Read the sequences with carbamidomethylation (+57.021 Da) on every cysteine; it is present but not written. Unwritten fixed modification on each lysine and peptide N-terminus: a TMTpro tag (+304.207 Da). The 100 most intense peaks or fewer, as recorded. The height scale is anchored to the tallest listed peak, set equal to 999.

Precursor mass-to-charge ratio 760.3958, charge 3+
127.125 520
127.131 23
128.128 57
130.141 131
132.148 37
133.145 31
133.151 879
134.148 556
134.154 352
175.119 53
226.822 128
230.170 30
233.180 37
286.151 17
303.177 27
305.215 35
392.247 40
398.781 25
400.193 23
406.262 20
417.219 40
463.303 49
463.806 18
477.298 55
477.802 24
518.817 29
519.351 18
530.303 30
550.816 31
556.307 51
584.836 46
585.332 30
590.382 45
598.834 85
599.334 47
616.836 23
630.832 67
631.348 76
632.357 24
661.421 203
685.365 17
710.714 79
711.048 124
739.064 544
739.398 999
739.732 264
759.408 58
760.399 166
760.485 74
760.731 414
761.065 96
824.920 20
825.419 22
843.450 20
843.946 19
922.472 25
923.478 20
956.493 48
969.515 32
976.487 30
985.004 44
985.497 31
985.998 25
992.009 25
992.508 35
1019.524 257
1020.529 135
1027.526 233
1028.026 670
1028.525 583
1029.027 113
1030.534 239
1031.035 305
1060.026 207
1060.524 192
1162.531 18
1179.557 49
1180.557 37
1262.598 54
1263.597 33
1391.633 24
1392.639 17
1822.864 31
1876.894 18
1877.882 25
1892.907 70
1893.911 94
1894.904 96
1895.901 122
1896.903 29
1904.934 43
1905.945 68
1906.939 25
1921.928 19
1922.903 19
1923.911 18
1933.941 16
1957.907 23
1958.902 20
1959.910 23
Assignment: SKEM(ox)CPYQTLNQR, probability 0.90
Theoretical neutral mass: 2278.1695 Da
Assigned peaks: reporter (127.125), reporter (127.131), reporter (128.128), reporter (130.141), reporter (132.148), reporter (133.145), reporter (133.151), reporter (134.148), reporter (134.154), y1 (175.119), y2-NH3 (286.151), y2 (303.177), cleaved tag (305.215), b1 (392.247), y3-NH3 (400.193), y3 (417.219), b3++ (477.298), b3++ M+1 (477.802), y4 (530.303), b4++ (550.816), b5++ (630.832), y5 (631.348), y5 M+1 (632.357), precursor-CH4SO+++ (739.064), precursor-CH4SO+++ M+1 (739.398), precursor-CH4SO+++ M+2 (739.732), precursor+++ (760.399), precursor+++ M+1 (760.731), precursor+++ M+2 (761.065), b8++ (824.920), b8++ M+1 (825.419), y7 (922.472), y7 M+1 (923.478), y8 (1019.524), y8 M+1 (1020.529), y9-NH3 (1162.531), y9 (1179.557), y9 M+1 (1180.557), y10-CH4SO (1262.598), y10-CH4SO M+1 (1263.597), y11-CH4SO (1391.633), y11-CH4SO M+1 (1392.639)

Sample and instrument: Protease used: trypsin. For these measurements the instrument was Orbitrap Fusion Lumos.